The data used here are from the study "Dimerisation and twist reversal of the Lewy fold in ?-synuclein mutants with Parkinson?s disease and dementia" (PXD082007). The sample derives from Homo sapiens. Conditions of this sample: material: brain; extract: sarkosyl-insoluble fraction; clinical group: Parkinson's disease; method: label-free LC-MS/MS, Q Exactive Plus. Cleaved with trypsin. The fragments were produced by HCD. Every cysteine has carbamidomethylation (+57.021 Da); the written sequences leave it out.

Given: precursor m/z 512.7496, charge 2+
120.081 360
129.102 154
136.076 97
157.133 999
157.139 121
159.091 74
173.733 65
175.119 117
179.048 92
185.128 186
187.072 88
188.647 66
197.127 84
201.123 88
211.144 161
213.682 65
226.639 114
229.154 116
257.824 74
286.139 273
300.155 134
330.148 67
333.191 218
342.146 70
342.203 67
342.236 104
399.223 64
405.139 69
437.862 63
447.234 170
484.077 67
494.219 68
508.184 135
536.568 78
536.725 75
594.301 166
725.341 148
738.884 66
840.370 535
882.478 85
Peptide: ALDMFNWK, probability 99%
Modifications: none
Calculated monoisotopic mass: 1023.4848 Da
Error: -0.1 ppm
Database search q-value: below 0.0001
Identified fragments:
  120.081 immonium F
  129.102 y(1)-H2O
  157.133 a(2)
  159.091 immonium W
  185.128 b(2)
  300.155 b(3)
  333.191 y(2)
  447.234 y(3)
  508.184 int(DMFN)
  594.301 y(4)
  725.341 y(5)
  840.370 y(6)